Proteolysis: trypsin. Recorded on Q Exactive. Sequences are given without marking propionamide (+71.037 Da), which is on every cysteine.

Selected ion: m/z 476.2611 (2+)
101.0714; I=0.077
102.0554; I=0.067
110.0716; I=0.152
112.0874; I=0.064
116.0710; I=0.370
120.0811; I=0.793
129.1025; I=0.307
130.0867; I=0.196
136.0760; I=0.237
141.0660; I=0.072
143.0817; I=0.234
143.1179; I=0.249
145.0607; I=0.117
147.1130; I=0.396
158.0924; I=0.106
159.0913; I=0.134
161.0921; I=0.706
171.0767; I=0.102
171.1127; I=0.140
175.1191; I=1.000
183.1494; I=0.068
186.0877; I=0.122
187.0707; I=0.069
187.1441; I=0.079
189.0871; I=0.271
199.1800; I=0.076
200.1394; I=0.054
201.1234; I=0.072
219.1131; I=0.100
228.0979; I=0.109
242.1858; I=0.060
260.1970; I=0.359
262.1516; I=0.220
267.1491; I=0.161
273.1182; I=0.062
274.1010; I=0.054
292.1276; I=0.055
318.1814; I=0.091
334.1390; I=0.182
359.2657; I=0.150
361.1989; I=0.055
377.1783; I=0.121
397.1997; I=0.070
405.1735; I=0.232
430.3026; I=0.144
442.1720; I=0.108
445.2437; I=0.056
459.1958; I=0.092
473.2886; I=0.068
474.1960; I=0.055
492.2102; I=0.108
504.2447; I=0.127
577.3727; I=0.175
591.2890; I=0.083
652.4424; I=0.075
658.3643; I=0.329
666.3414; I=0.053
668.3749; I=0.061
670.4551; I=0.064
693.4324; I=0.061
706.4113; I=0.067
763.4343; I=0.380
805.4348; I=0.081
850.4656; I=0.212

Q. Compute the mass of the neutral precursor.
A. 950.508 Da. Working: subtract the proton mass 1.00728 from the m/z, then multiply by 2.

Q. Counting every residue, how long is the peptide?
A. Peptide length = 9 residues.

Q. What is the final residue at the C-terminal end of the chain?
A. Lysine, written K.

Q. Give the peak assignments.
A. 147.1130 y1, 260.1970 y2, 359.2657 y3, 430.3026 y4, 577.3727 y5, 706.4113 y6, 763.4343 y7, 850.4656 y8, 189.0871 b2, 129.1025 y1-H2O, 130.0867 y1-NH3, 242.1858 y2-H2O, 171.0767 b2-H2O, 228.0979 b3-H2O, 161.0921 a2, 274.1010 int(SGE), 318.1814 int(FAV), 334.1390 int(GEF), 102.0554 Imm-E, 120.0811 Imm-F

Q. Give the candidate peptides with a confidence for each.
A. TSGEFAVLK (0.99)

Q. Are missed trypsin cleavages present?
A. None.

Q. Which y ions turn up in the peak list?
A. y1, y2, y3, y4, y5, y6, y7 and y8.